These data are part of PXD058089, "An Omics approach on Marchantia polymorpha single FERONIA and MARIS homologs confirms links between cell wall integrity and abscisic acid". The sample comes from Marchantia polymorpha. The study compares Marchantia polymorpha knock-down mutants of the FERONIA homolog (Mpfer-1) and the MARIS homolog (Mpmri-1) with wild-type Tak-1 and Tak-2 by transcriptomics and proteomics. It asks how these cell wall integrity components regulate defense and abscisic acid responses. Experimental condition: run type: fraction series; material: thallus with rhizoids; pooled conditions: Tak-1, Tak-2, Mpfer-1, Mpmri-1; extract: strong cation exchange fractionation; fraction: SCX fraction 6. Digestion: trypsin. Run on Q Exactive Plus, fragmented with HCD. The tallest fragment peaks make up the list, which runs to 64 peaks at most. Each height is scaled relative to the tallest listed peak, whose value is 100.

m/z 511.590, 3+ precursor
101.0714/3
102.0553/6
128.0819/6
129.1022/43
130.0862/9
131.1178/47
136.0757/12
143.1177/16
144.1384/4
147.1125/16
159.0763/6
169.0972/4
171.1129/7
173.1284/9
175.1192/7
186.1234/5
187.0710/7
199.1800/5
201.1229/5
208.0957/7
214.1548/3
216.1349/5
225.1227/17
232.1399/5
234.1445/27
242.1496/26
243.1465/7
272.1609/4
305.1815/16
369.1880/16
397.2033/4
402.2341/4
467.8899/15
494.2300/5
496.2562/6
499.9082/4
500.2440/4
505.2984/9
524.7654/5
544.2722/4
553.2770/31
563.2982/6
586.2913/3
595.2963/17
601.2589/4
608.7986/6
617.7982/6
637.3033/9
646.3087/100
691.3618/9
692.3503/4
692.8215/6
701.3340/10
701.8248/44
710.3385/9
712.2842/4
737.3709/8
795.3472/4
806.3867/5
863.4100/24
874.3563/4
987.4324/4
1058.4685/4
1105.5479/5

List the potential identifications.
LQGEGGKGDGESLASK
Certainty: secure

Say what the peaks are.
* 101.0714 = immonium Q
* 102.0553 = immonium E
* 129.1022 = y1-H2O
* 130.0862 = y1-NH3
* 147.1125 = y1
* 159.0763 = int. AS
* 186.1234 = int. GK
* 187.0710 = int. GE
* 201.1229 = y4-NH3++
* 214.1548 = a2
* 216.1349 = y2-H2O
* 225.1227 = b2-NH3
* 234.1445 = y2
* 242.1496 = b2
* 243.1465 = int. GGK
* 272.1609 = int. SLA
* 305.1815 = y3
* 496.2562 = y10++
* 505.2984 = y5
* 524.7654 = y11++
* 544.2722 = y12-H2O++
* 553.2770 = y12++
* 608.7986 = y13-H2O++
* 617.7982 = y13++
* 637.3033 = y14-H2O++
* 646.3087 = y14++
* 691.3618 = y7
* 701.3340 = y15-H2O++
* 701.8248 = y15-NH3++
* 710.3385 = y15++
* 806.3867 = y8
* 863.4100 = y9
* 1105.5479 = y12

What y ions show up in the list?
y1, y2, y3, y5, y7, y8, y9, y10, y11, y12, y13, y14 and y15.

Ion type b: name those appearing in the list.
b2.

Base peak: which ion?
Peak m/z 646.3087 -> y14++: the last 14 residues (GEGGKGDGESLASK), charge 2+.

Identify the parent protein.
Phosphoglycerate kinase (AXG93_1543s1030, A0A176VXE6), residues 80 to 95.